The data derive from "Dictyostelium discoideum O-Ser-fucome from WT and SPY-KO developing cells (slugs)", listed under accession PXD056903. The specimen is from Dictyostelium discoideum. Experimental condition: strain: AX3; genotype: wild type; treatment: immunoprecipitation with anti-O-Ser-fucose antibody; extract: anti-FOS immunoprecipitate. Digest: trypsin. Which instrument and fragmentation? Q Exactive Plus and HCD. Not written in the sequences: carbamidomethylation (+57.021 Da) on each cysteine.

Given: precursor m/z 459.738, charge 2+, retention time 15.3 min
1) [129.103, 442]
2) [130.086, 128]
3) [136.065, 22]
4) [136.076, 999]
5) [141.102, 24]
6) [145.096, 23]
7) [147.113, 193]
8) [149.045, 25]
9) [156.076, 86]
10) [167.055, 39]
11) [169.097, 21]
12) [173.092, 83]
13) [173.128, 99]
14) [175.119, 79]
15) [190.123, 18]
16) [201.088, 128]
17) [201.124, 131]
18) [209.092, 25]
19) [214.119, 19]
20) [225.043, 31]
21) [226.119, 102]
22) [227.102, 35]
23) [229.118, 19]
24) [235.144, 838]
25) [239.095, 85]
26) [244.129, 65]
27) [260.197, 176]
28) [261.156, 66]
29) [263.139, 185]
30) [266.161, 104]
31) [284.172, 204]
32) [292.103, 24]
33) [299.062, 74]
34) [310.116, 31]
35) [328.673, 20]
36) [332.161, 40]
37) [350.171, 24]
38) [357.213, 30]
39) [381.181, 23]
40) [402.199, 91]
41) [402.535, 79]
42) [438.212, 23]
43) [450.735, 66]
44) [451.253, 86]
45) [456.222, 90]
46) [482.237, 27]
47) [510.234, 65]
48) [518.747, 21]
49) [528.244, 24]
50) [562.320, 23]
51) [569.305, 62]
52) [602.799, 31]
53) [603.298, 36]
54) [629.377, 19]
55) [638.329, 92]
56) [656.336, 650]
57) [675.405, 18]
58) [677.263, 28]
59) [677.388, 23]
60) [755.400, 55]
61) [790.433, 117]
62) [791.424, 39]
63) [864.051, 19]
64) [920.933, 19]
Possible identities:
* YVSIGDHK	near certain
Calculated mass: 917.4607 Da
Share of listed intensity explained: 68%
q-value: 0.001
Organism: Dictyostelium discoideum
Neutral mass: 917.461 Da
Marked peaks: 147.113 (y1); 284.172 (y2); 456.222 (y4); 569.305 (y5); 656.336 (y6); 328.673 (y6^2); 755.400 (y7); 263.139 (b2); 350.171 (b3); 129.103 (y1-H2O); 130.086 (y1-NH3); 266.161 (y2-H2O); 438.212 (y4-H2O); 638.329 (y6-H2O); 332.161 (b3-H2O); 235.144 (a2); 450.735 (precursor-H2O^2); 173.128 (internal SI-CO); 201.124 (internal SI); 310.116 (internal GDH); 136.076 (immonium Y)
Looks chimeric with: KDITSINK, charge 2, m/z 459.77; its peaks: 244.129 (b2); 261.156 (y2); 357.213 (b3); 562.320 (y5); 675.405 (y6); 790.433 (y7)